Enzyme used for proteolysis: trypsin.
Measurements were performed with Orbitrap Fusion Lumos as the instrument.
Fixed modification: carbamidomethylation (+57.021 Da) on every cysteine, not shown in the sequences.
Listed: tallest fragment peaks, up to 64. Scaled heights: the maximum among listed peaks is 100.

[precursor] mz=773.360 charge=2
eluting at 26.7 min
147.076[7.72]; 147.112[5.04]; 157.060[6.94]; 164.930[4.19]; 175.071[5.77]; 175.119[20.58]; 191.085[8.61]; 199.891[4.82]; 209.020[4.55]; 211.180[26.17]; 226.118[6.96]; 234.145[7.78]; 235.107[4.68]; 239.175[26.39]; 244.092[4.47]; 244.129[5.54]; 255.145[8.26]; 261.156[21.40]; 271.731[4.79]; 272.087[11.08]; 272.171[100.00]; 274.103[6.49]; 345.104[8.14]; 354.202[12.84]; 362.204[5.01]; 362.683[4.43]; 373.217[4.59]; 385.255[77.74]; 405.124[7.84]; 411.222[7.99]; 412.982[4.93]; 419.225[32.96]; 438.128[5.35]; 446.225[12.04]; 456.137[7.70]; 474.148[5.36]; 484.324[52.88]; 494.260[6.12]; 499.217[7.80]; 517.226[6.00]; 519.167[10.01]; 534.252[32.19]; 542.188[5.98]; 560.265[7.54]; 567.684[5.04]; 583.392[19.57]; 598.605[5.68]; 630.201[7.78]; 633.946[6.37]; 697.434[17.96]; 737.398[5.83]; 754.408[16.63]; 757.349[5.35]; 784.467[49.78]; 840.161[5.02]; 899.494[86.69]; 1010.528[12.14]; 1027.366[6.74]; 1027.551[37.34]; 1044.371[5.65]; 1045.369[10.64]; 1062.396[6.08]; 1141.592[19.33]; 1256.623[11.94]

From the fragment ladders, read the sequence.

Precursor at m/z 773.360 and 2+, hence neutral mass 1544.705 Da.

Beginning at water plus a proton (19.018), read the y ions from the C-terminus:
y1 175.119: +156.101 = R
y2 272.171: +97.052 = P
y3 385.255: +113.084 = L/I
y4 484.324: +99.069 = V
y5 583.392: +99.068 = V
y6 697.434: +114.042 = N
y7 784.467: +87.033 = S
y8 899.494: +115.027 = D
y9 1027.551: +128.057 = Q
y10 1141.592: +114.041 = N
y11 1256.623: +115.031 = D
Step from the final y ion to the whole peptide (MH+): 289.09 = possibly C(+57.02) + E (order not shown)

b series | from N-terminus | start H+ (1.007):
b2 175.071: +174.064 = perhaps S + S
b4 405.124: +230.053 = perhaps D + D
b5 519.167: +114.043 = N
b 1062.396: +543.229 = a gap, left open

Between the cleavages of b 175.071 and y 1256.623, by the precursor mass: 115.03 = D

Together the steps give [174.064 Da]DDNQDSNVVLPR, with each open stretch written as its mass. Leu and Ile weigh the same, so both are written L.

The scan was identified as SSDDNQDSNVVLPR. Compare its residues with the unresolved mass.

Gap 174.064 -> SS (174.064)
Its calculated mass is 1544.707 Da, and the precursor gives 1544.705.

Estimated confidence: near certain
Ions assigned: 147.076 is a2; 157.060 is b2-H2O; 175.071 is b2; 175.119 is y1; 244.092 is QD internal; 255.145 is y2-NH3; 272.087 is b3-H2O; 272.171 is y2; 345.104 is DDN internal; 385.255 is y3; 405.124 is b4; 484.324 is y4; 519.167 is b5; 583.392 is y5; 630.201 is b6-NH3; 697.434 is y6; 784.467 is y7; 899.494 is y8; 1010.528 is y9-NH3; 1027.551 is y9; 1045.369 is b10-NH3; 1062.396 is b10; 1141.592 is y10; 1256.623 is y11